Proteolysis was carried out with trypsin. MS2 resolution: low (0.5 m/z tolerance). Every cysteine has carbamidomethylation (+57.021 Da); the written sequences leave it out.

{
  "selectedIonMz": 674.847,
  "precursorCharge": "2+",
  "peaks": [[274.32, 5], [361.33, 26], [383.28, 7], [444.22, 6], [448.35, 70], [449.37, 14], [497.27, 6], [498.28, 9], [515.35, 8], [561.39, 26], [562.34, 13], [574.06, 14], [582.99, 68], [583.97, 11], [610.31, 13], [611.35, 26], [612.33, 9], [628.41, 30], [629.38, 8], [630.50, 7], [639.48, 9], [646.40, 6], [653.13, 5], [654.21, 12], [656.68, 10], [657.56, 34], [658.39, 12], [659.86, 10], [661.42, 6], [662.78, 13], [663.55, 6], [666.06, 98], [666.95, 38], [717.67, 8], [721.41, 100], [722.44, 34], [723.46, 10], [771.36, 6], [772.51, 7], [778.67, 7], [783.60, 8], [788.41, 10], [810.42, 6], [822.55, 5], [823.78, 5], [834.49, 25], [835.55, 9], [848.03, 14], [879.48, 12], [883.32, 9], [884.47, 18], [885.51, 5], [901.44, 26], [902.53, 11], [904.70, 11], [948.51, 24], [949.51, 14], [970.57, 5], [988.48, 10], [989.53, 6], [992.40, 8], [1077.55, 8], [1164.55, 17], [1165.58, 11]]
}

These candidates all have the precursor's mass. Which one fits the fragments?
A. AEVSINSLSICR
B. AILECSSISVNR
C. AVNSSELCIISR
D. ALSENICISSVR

Select D (ALSENICISSVR). How many b and y ions match? 3 for A, 3 for B, 1 for C and 16 for D.

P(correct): 0.99
Labelled peaks: y_2 274.32 | y_3 or y_6^2 361.33 | b_4-H2O 383.28 | y_4 448.35 | y_4 iso1 449.37 | b_5-H2O 497.27 | b_5-NH3 498.28 | b_5 515.35 | y_5 561.39 | y_5 iso1 562.34 | y_10^2 582.99 | b_6-H2O 610.31 | b_6-NH3 611.35 | b_6-NH3 iso1 612.33 | b_6 628.41 | b_6 iso1 629.38 | y_11^2 639.48 | parent-H2O^2 666.06 | y_6 721.41 | y_6 iso1 722.44 | b_7-NH3 771.36 | b_7 788.41 | y_7 834.49 | y_7 iso1 835.55 | b_8-NH3 884.47 | b_8-NH3 iso1 885.51 | b_8 901.44 | b_8 iso1 902.53 | y_8 948.51 | y_8 iso1 949.51 | b_9-H2O 970.57 | b_9 988.48 | b_9 iso1 989.53 | y_9 1077.55 | y_10 1164.55 | y_10 iso1 1165.58